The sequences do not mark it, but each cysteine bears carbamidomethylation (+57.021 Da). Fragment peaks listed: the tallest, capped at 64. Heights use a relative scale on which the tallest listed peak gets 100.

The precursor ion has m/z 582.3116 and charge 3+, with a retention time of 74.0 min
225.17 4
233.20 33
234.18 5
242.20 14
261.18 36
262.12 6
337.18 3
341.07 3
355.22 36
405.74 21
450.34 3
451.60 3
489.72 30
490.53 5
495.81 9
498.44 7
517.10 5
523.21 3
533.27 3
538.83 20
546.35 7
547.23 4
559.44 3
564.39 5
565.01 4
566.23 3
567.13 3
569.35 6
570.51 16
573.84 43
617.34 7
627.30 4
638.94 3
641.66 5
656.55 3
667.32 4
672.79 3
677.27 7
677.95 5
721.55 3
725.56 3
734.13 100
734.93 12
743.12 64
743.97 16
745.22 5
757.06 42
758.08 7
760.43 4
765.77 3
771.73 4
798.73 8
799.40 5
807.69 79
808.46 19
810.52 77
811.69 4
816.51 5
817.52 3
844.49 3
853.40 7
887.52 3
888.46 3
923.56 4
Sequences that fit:
- LFPPSSEELQANKATL (99%)
Cleavages seen: 7 of 15; Observed mass: 1743.913 Da
Annotation: 807.69 [b15++] | 743.12 [y14++] | 757.06 [b14++] | 261.18 [b2] | 233.20 [y2] | 546.35 [y5] | 617.34 [y6] | 816.51 [y15++] | 887.52 [b8]

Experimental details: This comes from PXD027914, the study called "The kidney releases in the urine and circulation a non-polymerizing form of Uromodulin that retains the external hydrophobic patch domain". Species of origin: Homo sapiens. Protease for the digest: chymotrypsin. Precursors were fragmented using CID. Fragment masses are of low resolution, good to about 0.5 m/z.